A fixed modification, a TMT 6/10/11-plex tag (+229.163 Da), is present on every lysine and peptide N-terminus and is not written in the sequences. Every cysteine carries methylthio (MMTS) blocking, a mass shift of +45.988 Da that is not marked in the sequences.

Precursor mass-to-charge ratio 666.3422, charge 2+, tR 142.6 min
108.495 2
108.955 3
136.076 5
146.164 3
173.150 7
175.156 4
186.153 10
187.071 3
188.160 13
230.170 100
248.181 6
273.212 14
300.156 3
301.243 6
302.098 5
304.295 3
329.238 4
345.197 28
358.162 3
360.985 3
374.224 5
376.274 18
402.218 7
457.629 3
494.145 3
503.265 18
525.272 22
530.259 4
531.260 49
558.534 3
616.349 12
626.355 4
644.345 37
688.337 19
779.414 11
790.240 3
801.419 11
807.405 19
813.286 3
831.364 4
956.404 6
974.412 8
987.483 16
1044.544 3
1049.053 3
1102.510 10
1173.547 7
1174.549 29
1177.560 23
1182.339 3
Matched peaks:
376.274  y1 +K
525.272  y2 +C
688.337  y3 +Y
801.419  y4 +L
987.483  y6 +GE
345.197  b1 +D
402.218  b2 +G
531.260  b3 +E
644.345  b4 +L
807.405  b5 +Y
956.404  b6 +C
374.224  a2
503.265  a3
616.349  a4
779.414  a5
187.071  GE internal
300.156  GEL internal
136.076  immonium Y
230.170  intact tag
Proposed peptide: DGELYCK
Assignment confidence: moderate, 75%
Lower-ranked matches: DGEIYCK - very low, 25%
The sequence fits with Ile and with Leu.
Observed mass: 1330.670 Da

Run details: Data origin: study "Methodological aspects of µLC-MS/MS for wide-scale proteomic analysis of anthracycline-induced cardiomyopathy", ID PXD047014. Species sampled: Oryctolagus cuniculus. Sample conditions: strain: New Zealand White; material: left ventricular myocardium; tmt channels: daunorubicin-treated and saline control, 3 animals each. Cleavage enzyme: trypsin. Acquisition details: instrument Q Exactive, fragmentation HCD.